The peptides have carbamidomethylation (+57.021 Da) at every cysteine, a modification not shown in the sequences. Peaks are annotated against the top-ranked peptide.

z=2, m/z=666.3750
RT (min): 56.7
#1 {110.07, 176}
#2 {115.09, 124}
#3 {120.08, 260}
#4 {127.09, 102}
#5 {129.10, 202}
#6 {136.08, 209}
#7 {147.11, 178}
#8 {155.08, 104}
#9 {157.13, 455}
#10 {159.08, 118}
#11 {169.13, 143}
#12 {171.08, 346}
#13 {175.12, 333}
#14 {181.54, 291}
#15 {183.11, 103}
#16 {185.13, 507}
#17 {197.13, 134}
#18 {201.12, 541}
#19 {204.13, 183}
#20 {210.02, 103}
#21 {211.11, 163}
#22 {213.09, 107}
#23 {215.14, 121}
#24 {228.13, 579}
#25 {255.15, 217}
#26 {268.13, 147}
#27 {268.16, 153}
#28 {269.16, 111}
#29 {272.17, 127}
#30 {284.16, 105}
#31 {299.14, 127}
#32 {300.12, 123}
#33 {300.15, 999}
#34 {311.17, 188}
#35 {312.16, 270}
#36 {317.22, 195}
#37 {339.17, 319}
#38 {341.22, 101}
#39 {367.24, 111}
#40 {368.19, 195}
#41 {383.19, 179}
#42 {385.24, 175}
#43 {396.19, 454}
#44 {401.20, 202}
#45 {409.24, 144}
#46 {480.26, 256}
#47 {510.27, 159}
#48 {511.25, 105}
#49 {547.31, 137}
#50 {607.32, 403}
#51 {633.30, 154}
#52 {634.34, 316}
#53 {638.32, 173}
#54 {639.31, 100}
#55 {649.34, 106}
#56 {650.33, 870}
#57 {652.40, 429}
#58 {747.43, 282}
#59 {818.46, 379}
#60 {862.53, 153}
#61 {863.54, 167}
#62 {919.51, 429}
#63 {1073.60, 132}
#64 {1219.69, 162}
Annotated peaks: y1+ (147.11), y2+ (204.13), y3+ (317.22), y5+ (547.31), y6+ (634.34), y7+ (747.43), y8+ (818.46), y9+ (919.51), b2+ (185.13), b3+ (300.15), y1-H2O+ (129.10), a2+ (157.13), int(ADIT) (401.20)
Sequences that fit:
1) LADITAISTELGK	secure
Mods: none
Theoretical neutral mass: 1330.7344 Da
Matched intensity: 29%
Protein: Pleckstrin homology domain-containing family M member 2 (Plekhm2, Q80TQ5)
Species: Mus musculus
Measured neutral mass: 1330.735 Da
Order not shown by the fragments: L1-A2, T9-E10

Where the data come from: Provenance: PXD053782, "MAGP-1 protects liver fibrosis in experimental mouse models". The specimen is from Mus musculus. Sample conditions: material: liver extracellular matrix scaffold; genotype: wild type (Mfap2+/+ littermate); treatment: carbon tetrachloride (CCl4) injection; time: 8 weeks of CCl4; extract: decellularized insoluble matrix, in-solution digest. The peptides result from digestion with trypsin. Run on LTQ Orbitrap Elite, fragmented with HCD.